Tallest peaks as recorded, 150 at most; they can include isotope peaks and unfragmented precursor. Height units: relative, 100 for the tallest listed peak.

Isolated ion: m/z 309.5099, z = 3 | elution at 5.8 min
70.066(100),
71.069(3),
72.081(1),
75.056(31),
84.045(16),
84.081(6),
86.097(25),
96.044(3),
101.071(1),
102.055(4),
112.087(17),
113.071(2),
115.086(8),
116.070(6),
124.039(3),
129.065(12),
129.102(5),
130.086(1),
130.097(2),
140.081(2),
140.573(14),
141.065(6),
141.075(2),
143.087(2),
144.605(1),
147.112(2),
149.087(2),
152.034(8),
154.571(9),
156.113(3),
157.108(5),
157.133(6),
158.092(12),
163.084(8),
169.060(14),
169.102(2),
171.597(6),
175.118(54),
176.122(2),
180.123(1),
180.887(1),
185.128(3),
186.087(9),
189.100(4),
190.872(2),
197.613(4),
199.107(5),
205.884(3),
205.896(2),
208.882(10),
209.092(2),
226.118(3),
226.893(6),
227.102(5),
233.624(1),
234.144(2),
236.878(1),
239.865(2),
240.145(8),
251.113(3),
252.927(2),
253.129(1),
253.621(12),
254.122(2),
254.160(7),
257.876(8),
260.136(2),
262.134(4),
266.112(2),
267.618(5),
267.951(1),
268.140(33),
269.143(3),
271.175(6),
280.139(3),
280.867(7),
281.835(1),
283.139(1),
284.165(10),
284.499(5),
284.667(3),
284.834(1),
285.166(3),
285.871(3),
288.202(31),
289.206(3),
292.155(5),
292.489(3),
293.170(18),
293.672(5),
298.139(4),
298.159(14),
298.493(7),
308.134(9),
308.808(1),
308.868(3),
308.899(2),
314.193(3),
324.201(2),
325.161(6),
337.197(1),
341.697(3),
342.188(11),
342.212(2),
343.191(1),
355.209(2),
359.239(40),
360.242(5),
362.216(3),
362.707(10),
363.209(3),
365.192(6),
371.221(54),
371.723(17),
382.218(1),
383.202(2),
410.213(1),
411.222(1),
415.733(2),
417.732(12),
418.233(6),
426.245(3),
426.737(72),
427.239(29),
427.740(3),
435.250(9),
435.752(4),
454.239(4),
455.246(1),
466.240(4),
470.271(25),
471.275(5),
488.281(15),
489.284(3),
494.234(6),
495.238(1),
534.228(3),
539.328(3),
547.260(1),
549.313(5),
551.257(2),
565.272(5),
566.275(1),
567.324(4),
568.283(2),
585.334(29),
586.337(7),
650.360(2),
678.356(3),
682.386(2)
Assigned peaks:
175.118  y1+
288.202  y2+
144.605  y2++
359.239  y3+
180.123  y3++
488.281  y4+
585.334  y5+
293.170  y5++
371.221  y6++
435.250  y7++
186.087  b2+
342.188  b3+
171.597  b3++
568.283  b5+
157.108  y1-H2O+
271.175  y2-NH3+
342.212  y3-NH3+
470.271  y4-H2O+
567.324  y5-H2O+
284.165  y5-H2O++
362.216  y6-H2O++
362.707  y6-NH3++
426.245  y7-H2O++
426.737  y7-NH3++
169.060  b2-NH3+
325.161  b3-NH3+
163.084  b3-NH3++
551.257  b5-NH3+
158.092  a2+
314.193  a3+
157.133  int(AI-CO)
185.128  int(AI)
199.107  int(PE-CO)
209.092  int(PE-H2O)
227.102  int(PE)
254.160  int(RP)
285.166  int(QR)
298.139  int(PEA)
365.192  int(RPE-H2O)
382.218  int(QRP)
383.202  int(RPE)
411.222  int(PEAI)
454.239  int(RPEA)
70.066  imm P
84.045  imm E-H2O
86.097  imm L/I
101.071  imm Q
102.055  imm E
112.087  imm R-NH3
71.069  imm P 13C
176.122  y1+ 13C
284.667  y5-H2O++ 13C
289.206  y2+ 13C
293.672  y5++ 13C
343.191  b3+ 13C
360.242  y3+ 13C
363.209  y6-NH3++ 13C
371.723  y6++ 13C
427.239  y7-NH3++ 13C
427.740  y7-NH3++ 13C2
435.752  y7++ 13C
455.246  int(RPEA) 13C
471.275  y4-H2O+ 13C
489.284  y4+ 13C
586.337  y5+ 13C
Interpretation: GQRPEAIR (0.99)
Mods: none
Molecular formula: C38H67N15O12
Calculated monoisotopic mass: 925.5094 Da
Bond coverage: 7 of 7
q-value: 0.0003
From protein: EH domain-containing protein 2 (Ehd2, Q8BH64)
Position in protein: 12-19
Organism: Mus musculus
Order not shown by the fragments: none

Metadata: Source species: Mus musculus. The sample: genotype: wild type; treatment: IgG control pull-down. Proteins were subjected to digestion with trypsin. MS2 spectra: HCD, acquired on Q Exactive.